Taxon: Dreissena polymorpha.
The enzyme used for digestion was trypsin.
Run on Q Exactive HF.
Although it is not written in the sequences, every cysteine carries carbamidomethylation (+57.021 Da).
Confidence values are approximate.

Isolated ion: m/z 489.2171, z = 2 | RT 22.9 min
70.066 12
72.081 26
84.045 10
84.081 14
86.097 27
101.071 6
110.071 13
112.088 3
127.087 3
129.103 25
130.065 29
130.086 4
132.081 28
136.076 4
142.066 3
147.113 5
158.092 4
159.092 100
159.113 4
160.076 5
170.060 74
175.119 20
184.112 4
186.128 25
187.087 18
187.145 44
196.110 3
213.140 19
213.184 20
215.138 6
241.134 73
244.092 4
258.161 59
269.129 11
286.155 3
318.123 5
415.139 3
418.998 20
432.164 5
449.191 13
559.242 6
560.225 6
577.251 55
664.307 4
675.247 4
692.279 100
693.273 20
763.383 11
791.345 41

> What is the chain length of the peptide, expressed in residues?
The peptide has 7 residues.

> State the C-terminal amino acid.
Arginine [R].

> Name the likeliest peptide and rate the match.
WVDQNCR (confidence 99%)

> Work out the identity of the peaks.
y5 = 692.28; immonium W = 159.09; a2 = 258.16; y4 = 577.25; y6 = 791.35; immonium V = 72.08; y1 = 175.12; y3 = 449.19; immonium Q-NH3 = 84.05; y4-NH3 = 560.23; y4-H2O = 559.24; immonium Q = 101.07; y2-NH3 = 318.12; y3-NH3 = 432.16; y5-NH3 = 675.25; internal DQ = 244.09; y1-NH3 = 158.09; immonium R-NH3 = 112.09; b2 = 286.16

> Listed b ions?
b2.

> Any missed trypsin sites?
Missed cleavages: none.

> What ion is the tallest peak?
The identity of the m/z 692.279 peak is y5: the last 5 residues (DQNCR), charge 1+.

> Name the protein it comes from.
Uncharacterized protein (DPMN_103554, A0A9D4K0X2), residues 471 to 477; it is shared, with other genes numbering 1.